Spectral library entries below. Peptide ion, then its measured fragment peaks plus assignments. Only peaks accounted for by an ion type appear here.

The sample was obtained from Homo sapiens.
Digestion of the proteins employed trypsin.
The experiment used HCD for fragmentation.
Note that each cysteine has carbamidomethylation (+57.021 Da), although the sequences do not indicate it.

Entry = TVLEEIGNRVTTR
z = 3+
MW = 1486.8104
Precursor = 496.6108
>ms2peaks
102.055  1% <immonium E>
173.129  46% <a2>
175.119  5% <y1>
201.124  14% <b2>
215.139  3% <int. LE-28>
243.133  3% <int. LE>
372.175  1% <int. LEE>
402.228  3% <y7^2>
458.770  6% <y8^2>
523.291  15% <y9^2>
578.809  2% <y10-18^2>
587.813  23% <y10^2>
635.354  2% <y11-18^2>
635.841  2% <y11-17^2>
644.355  100% <y11^2>
693.888  4% <y12^2>
786.427  2% <y7-17>
END
Match confidence: 99%

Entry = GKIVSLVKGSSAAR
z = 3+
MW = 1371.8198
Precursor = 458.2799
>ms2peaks
141.102  6% <b3-18^2>
169.097  8% <b2-17>
173.128  6% <int. SL-28>
175.119  10% <y1>
185.165  13% <int. IV-28>
186.124  47% <b2>
187.107  3% <int. VS>
201.123  8% <int. SL>
213.159  9% <int. IV>
228.170  7% <int. VK>
281.197  15% <b3-18>
282.179  19% <b3-17>
299.207  19% <b3>
300.190  18% <int. IVS>
330.177  3% <y7-17^2>
338.690  21% <y7^2>
370.281  3% <a4>
388.224  10% <y8^2>
398.276  6% <b4>
399.258  5% <int. VSLV>
404.224  7% <y4>
413.274  5% <int. IVSL>
444.766  8% <y9^2>
452.604  3% <precursor-17^3>
485.304  4% <b5>
488.282  52% <y10^2>
491.257  11% <y5>
528.808  5% <y11-18^2>
530.269  2% <y6-18>
537.817  62% <y11^2>
548.278  100% <y6>
585.351  3% <y12-18^2>
594.358  78% <y12^2>
598.391  8% <b6>
676.372  64% <y7>
697.460  5% <b7>
775.442  25% <y8>
888.525  5% <y9>
975.559  20% <y10>
END
Match confidence: 99%